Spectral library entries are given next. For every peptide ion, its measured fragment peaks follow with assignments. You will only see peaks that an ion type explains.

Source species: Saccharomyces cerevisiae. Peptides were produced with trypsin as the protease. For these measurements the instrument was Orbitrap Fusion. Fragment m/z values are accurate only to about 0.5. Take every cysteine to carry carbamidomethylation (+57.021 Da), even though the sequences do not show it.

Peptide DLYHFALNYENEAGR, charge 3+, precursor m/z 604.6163
```
	232.14 | 12% = y2
	303.21 | 19% = y3
	432.26 | 24% = y4
	487.96 | 27% = b8^2
	546.22 | 100% = y5
	675.37 | 43% = y6
	711.33 | 22% = y12^2
	755.45 | 26% = b12^2
	838.42 | 19% = y7
	860.50 | 23% = b7
	974.49 | 28% = b8
	975.48 | 10% = b8 isotope
```
ID confidence: 99%